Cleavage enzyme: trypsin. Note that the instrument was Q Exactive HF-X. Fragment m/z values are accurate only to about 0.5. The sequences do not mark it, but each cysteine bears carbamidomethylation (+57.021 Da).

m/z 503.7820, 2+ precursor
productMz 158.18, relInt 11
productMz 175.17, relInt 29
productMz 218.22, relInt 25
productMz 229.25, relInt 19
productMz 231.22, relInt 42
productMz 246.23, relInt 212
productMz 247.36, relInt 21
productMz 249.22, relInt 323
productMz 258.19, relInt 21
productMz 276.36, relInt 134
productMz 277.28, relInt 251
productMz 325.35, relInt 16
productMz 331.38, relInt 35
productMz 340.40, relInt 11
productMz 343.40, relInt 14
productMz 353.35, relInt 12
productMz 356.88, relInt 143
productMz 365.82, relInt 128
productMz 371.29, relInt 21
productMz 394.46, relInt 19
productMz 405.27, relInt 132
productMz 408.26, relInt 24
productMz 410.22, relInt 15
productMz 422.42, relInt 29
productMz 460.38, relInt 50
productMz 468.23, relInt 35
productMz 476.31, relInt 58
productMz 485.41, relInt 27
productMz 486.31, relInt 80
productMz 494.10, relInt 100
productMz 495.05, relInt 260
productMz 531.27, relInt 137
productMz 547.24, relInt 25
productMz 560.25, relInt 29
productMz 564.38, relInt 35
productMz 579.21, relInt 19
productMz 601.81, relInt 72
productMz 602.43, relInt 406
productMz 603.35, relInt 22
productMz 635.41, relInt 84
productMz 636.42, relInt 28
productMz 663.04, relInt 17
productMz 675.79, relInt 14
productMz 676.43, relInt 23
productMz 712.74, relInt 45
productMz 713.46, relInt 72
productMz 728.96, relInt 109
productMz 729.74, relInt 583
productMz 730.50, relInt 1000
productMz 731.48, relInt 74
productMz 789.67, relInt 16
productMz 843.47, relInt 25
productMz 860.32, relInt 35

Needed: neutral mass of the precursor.
1005.549 Da, where the mass equals 2 times (m/z − 1.00728).

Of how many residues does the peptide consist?
Number of residues: 9.

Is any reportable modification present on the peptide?
No reportable modification.

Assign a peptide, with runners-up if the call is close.
YLQAAEIAK (prob. 99%)

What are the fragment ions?
y7 at 730.50; y6 at 602.43; a2 at 249.22; prec-18(2+) at 495.05; b2 at 277.28; y7-18(2+) at 356.88; y5 at 531.27; b3 at 405.27; y7(2+) at 365.82; y7 13C at 731.48; y7-17 at 713.46; b4 at 476.31; y4 at 460.38; y3 at 331.38; y8(2+) at 422.42; b5 at 547.24; y2 at 218.22; b6 at 676.43; y6 13C at 603.35

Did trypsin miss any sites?
No.

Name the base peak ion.
Peak at m/z 730.50, assigned y7: the last 7 residues (QAAEIAK), charge 1+.